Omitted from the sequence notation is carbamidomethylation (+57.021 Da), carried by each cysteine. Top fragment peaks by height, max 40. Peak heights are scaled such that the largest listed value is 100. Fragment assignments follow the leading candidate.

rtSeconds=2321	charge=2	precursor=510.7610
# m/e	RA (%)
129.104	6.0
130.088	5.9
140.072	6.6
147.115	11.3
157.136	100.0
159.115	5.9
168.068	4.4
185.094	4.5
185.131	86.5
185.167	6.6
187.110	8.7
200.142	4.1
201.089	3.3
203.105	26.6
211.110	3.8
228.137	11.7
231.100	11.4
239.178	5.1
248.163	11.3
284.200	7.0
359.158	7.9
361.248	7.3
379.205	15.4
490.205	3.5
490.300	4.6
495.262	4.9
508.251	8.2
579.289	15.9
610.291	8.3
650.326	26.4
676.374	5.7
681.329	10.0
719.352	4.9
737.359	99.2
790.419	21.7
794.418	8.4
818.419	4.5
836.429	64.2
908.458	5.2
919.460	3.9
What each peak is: {"203.105": "a2+", "790.419": "y6+", "231.100": "b2+", "147.115": "y1+", "361.248": "y3+", "129.104": "y1-H2O+", "130.088": "y1-NH3+", "676.374": "y5+", "919.460": "y7+"}
Best match: TENWETIK
Estimated confidence: high
Modifications: none
Formula: C45H69N11O16
Precursor error: +14.8 ppm
Bonds covered: 5 of 7
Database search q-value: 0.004
Source protein: 1,4-dihydroxy-2-naphthoyl-CoA synthase (menB, A0AAW9K414)
Location: 3-10
Precursor neutral mass: 1019.507 Da
Peptide ends: one end was not made by the enzyme
Order not fixed by the main ion series: W4-E5, T6-I7

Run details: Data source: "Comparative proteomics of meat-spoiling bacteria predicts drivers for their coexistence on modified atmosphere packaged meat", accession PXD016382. Sample details: material: bacterial cells; medium: meat simulation medium; time: exponential growth phase. The sample was digested using trypsin. Instrument: Q Exactive HF-X; fragmentation: HCD.